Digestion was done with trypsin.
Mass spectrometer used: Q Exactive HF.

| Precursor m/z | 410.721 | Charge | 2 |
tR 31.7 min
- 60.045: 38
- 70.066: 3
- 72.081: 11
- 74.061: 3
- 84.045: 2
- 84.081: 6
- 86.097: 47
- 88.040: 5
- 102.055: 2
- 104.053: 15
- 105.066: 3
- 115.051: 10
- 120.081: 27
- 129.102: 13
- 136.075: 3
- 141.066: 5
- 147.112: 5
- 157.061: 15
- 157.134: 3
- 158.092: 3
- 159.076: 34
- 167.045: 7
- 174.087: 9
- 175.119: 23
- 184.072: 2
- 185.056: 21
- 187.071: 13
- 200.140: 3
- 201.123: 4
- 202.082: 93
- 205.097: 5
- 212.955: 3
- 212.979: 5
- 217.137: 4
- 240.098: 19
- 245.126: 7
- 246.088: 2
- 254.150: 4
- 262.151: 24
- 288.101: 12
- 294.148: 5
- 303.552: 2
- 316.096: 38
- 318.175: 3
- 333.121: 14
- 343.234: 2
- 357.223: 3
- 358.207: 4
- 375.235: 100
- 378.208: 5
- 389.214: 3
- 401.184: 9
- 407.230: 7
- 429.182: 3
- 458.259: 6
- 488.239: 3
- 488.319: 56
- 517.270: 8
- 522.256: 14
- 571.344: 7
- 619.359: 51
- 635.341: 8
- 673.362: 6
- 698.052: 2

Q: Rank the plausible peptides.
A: SNMLLSR
Confidence: 99%

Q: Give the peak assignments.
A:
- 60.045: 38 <a1>
- 70.066: 3 <?>
- 72.081: 11 <?>
- 74.061: 3 <?>
- 84.045: 2 <?>
- 84.081: 6 <?>
- 86.097: 47 <immonium L/I>
- 88.040: 5 <?>
- 102.055: 2 <?>
- 104.053: 15 <immonium M>
- 105.066: 3 <?>
- 115.051: 10 <?>
- 120.081: 27 <?>
- 129.102: 13 <?>
- 136.075: 3 <?>
- 141.066: 5 <?>
- 147.112: 5 <?>
- 157.061: 15 <?>
- 157.134: 3 <?>
- 158.092: 3 <y1-NH3>
- 159.076: 34 <?>
- 167.045: 7 <?>
- 174.087: 9 <a2>
- 175.119: 23 <y1>
- 184.072: 2 <b2-H2O>
- 185.056: 21 <b2-NH3>
- 187.071: 13 <?>
- 200.140: 3 <?>
- 201.123: 4 <internal LS>
- 202.082: 93 <b2>
- 205.097: 5 <?>
- 212.955: 3 <?>
- 212.979: 5 <?>
- 217.137: 4 <?>
- 240.098: 19 <?>
- 245.126: 7 <y2-NH3>
- 246.088: 2 <?>
- 254.150: 4 <?>
- 262.151: 24 <y2>
- 288.101: 12 <?>
- 294.148: 5 <?>
- 303.552: 2 <?>
- 316.096: 38 <b3-NH3>
- 318.175: 3 <?>
- 333.121: 14 <b3>
- 343.234: 2 <?>
- 357.223: 3 <y3-H2O>
- 358.207: 4 <y3-NH3>
- 375.235: 100 <y3>
- 378.208: 5 <?>
- 389.214: 3 <?>
- 401.184: 9 <?>
- 407.230: 7 <?>
- 429.182: 3 <b4-NH3>
- 458.259: 6 <?>
- 488.239: 3 <?>
- 488.319: 56 <y4>
- 517.270: 8 <?>
- 522.256: 14 <?>
- 571.344: 7 <?>
- 619.359: 51 <y5>
- 635.341: 8 <?>
- 673.362: 6 <?>
- 698.052: 2 <?>

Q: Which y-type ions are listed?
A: y1, y2, y3, y4 and y5.